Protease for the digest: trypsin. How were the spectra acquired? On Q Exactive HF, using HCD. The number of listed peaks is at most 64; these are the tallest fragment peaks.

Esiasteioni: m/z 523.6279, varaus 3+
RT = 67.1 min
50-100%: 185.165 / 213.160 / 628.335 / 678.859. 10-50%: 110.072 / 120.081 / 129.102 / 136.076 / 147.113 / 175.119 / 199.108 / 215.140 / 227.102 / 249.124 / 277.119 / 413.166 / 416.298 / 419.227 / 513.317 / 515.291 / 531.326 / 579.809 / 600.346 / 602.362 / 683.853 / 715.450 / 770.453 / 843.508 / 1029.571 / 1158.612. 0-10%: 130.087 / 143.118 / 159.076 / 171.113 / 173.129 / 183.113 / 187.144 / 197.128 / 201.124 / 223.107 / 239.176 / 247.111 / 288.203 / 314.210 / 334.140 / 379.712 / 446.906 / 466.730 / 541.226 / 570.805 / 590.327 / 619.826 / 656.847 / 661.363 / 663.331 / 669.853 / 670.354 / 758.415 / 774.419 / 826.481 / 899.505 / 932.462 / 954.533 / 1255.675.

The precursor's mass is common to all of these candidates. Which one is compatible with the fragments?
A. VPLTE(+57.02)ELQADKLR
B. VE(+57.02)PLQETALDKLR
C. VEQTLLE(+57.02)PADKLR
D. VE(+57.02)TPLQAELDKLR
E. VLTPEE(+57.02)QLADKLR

(E)
b and y ions matched: 9 for A, 5 for B, 5 for C, 4 for D and 16 for E.

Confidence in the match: 90%
Identified fragments: {"175.119": "y_1", "288.203": "y_2", "416.298": "y_3", "531.326": "y_4", "602.362": "y_5", "715.450": "y_6", "843.508": "y_7", "1029.571": "y_8", "515.291": "y_8²⁺", "1158.612": "y_9", "579.809": "y_9²⁺", "1255.675": "y_10", "628.335": "y_10²⁺", "419.227": "y_10³⁺", "678.859": "y_11²⁺", "213.160": "b_2", "314.210": "b_3", "513.317": "y_4-H2O", "826.481": "y_7-NH3", "570.805": "y_9-H2O²⁺", "619.826": "y_10-NH3²⁺", "669.853": "y_11-H2O²⁺", "185.165": "a_2", "171.113": "int(TP-CO)", "187.144": "int(LT-CO)", "197.128": "int(LT-H2O)", "199.108": "int(TP)", "215.140": "int(LT)", "227.102": "int(PE)", "413.166": "int(PEE(+57.02))", "541.226": "int(PEE(+57.02)Q)", "670.354": "y_11-H2O²⁺+i"}